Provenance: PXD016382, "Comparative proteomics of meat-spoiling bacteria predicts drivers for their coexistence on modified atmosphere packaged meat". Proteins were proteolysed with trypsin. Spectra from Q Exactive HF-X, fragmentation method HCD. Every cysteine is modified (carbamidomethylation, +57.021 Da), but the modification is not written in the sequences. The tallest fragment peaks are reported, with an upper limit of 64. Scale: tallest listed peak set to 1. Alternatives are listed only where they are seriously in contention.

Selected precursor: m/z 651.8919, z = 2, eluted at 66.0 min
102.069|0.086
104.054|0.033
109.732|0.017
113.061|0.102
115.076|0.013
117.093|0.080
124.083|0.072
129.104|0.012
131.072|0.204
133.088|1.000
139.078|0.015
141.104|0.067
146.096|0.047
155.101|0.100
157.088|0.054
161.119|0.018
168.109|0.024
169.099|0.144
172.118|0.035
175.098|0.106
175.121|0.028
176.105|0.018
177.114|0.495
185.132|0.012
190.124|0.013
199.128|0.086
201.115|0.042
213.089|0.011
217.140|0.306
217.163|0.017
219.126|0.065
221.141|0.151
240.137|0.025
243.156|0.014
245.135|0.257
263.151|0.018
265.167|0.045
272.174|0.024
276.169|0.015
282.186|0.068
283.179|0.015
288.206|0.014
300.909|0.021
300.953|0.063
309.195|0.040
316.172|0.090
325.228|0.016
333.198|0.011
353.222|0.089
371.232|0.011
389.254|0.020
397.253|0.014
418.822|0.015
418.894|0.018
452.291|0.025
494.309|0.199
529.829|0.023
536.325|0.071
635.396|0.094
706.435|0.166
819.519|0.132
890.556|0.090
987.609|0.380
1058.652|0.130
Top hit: MLAPALAVFLTR (99%)
Error: +12.5 ppm | Matched intensity: 39% | Bond coverage: 10 of 11 | Neutral mass: 1301.769 Da | Specificity: one end was not made by the enzyme | Order not shown by the fragments: M1-L2
Fragment assignments: 175.121 y1, 276.169 y2, 389.254 y3, 536.325 y4, 635.396 y5, 706.435 y6, 819.519 y7, 890.556 y8, 987.609 y9, 494.309 y9^2, 1058.652 y10, 529.829 y10^2, 245.135 b2, 316.172 b3, 217.140 a2, 240.137 APA internal, 282.186 LAP internal, 353.222 LAPA internal, 452.291 PALAV internal, 104.054 M immonium